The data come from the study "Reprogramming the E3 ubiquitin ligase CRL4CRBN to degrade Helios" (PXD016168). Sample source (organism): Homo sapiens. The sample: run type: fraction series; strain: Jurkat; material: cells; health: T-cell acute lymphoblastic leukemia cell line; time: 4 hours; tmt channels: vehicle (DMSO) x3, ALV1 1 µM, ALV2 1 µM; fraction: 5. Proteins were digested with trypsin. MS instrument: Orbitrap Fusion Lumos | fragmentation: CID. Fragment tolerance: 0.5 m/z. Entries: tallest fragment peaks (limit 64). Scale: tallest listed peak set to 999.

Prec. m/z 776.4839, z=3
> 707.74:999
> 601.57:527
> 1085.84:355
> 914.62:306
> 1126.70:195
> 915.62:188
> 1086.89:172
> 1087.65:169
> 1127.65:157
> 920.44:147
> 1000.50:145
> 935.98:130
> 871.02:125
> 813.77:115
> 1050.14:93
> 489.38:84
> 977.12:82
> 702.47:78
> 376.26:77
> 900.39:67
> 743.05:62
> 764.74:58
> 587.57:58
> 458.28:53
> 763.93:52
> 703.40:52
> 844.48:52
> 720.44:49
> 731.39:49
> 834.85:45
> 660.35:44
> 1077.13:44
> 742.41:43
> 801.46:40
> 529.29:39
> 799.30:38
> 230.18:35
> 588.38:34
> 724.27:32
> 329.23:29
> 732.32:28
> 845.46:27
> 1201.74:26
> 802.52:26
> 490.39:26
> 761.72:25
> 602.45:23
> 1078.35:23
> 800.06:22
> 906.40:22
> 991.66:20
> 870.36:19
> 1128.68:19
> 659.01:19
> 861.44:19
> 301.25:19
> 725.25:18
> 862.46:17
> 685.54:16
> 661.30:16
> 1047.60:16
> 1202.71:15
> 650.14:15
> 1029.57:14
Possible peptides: {"(tmt)-VEAMALK(tmt)PDLVNVIK(tmt)": "firm, 99%"}
Calculated monoisotopic mass: 2326.4267 Da
Precursor mass error: +1.4 ppm
Intensity explained: 67%
Cleavages seen: 13 of 14
Organism: Homo sapiens
Measured neutral mass: 2326.430 Da
Residues whose order the peaks leave open: N12-V13
Peak annotations:
* 329.23 = b1
* 376.26 = y1
* 458.28 = b2
* 489.38 = y2
* 490.39 = y2 M+1
* 529.29 = b3
* 601.57 = b7++
* 660.35 = b4
* 661.30 = b4 M+1
* 702.47 = y4
* 707.74 = b9++
* 731.39 = b5
* 732.32 = b5 M+1
* 742.41 = y9++
* 763.93 = b10++
* 799.30 = y10++
* 801.46 = y5
* 802.52 = y5 M+1
* 813.77 = b11++
* 844.48 = b6
* 845.46 = b6 M+1
* 914.62 = y6
* 915.62 = y6 M+1
* 920.44 = b13++
* 935.98 = y13++
* 1000.50 = y14++
* 1029.57 = y7
* 1126.70 = y8
* 1127.65 = y8 M+1
* 1201.74 = b7
* 1202.71 = b7 M+1